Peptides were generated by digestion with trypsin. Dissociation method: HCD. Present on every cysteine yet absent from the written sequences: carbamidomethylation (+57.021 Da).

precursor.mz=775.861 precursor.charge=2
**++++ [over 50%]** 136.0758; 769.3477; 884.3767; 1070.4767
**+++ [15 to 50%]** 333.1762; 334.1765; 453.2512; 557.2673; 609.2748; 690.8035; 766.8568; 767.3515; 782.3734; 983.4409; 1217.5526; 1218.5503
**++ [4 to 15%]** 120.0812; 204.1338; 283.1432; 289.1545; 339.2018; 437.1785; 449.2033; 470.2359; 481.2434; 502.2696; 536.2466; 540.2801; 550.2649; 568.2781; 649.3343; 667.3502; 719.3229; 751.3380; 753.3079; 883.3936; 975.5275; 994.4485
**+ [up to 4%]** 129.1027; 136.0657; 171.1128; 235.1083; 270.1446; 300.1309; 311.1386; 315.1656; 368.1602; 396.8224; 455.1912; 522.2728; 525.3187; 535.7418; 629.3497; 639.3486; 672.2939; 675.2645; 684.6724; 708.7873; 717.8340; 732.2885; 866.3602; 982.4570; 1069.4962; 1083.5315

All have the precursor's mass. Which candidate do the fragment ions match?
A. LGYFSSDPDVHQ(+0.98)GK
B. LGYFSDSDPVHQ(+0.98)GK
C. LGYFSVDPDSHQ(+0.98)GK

C.

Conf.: firm, 99%
Fragment ions:
| m/z | ion |
|---|---|
| 120.0812 | imm. F |
| 129.1027 | y1-H2O |
| 136.0758 | imm. Y |
| 171.1128 | b2 |
| 204.1338 | y2 |
| 235.1083 | internal FS |
| 283.1432 | internal YF-CO |
| 311.1386 | internal YF |
| 315.1656 | y3-H2O |
| 333.1762 | y3 |
| 334.1765 | b3 |
| 368.1602 | internal GYF |
| 437.1785 | internal PDSH |
| 449.2033 | internal FSVD |
| 453.2512 | a4 |
| 455.1912 | internal GYFS |
| 470.2359 | y4 |
| 481.2434 | b4 |
| 535.7418 | y10(2+) |
| 540.2801 | a5 |
| 550.2649 | b5-H2O |
| 557.2673 | y5 |
| 568.2781 | b5 |
| 609.2748 | y11(2+) |
| 639.3486 | a6 |
| 649.3343 | b6-H2O |
| 667.3502 | b6 |
| 672.2939 | y6 |
| 690.8035 | y12(2+) |
| 719.3229 | y13(2+) |
| 751.3380 | y7-H2O |
| 766.8568 | precursor-H2O(2+) |
| 767.3515 | precursor-NH3(2+) |
| 769.3477 | y7 |
| 782.3734 | b7 |
| 866.3602 | y8-H2O |
| 884.3767 | y8 |
| 983.4409 | y9 |
| 994.4485 | b9 |
| 1070.4767 | y10 |
| 1217.5526 | y11 |
| 1218.5503 | b11 |